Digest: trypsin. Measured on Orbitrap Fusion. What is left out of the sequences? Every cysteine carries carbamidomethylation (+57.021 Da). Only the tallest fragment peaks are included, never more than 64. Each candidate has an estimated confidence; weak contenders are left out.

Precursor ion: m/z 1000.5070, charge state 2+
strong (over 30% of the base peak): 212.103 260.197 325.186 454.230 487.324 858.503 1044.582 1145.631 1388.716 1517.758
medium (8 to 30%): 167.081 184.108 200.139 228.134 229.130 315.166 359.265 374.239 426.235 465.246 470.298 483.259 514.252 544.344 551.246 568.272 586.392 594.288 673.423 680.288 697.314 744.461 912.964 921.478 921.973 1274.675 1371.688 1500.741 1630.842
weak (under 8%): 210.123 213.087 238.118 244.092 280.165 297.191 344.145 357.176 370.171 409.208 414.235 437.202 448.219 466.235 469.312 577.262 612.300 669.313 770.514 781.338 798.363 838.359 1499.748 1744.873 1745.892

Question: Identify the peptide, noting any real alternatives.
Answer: GTPNLENETWNASVQVIK (99%)

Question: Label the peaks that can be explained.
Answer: [(184.108, "internal PN-28"), (212.103, "internal PN"), (228.134, "a_3"), (238.118, "b_3-18"), (244.092, "internal EN"), (260.197, "y_2"), (315.166, "internal SVQ"), (325.186, "internal PNL"), (357.176, "internal NLE"), (359.265, "y_3"), (370.171, "b_4"), (414.235, "internal SVQV"), (426.235, "internal TPNL"), (454.230, "internal PNLE"), (465.246, "b_5-18"), (469.312, "y_4-18"), (470.298, "y_4-17"), (483.259, "b_5"), (487.324, "y_4"), (568.272, "internal PNLEN"), (586.392, "y_5"), (594.288, "b_6-18"), (612.300, "b_6"), (673.423, "y_6"), (697.314, "internal PNLENE"), (744.461, "y_7"), (838.359, "b_8-17"), (858.503, "y_8"), (912.964, "y_16-17^2"), (921.478, "y_16^2"), (921.973, "y_16^2 isotope"), (1044.582, "y_9"), (1145.631, "y_10"), (1274.675, "y_11"), (1371.688, "y_12-17"), (1388.716, "y_12"), (1499.748, "y_13-18"), (1500.741, "y_13-17"), (1517.758, "y_13"), (1630.842, "y_14"), (1744.873, "y_15"), (1745.892, "y_15 isotope")]

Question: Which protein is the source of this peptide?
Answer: Probable sugar-binding periplasmic protein (SPO1839, Q5LSC9, Ruegeria pomeroyi), residues 375 to 392.

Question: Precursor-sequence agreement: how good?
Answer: From the calculated m/z, 1000.5078, an error of -0.8 ppm follows.

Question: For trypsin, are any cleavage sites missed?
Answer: Count: 0.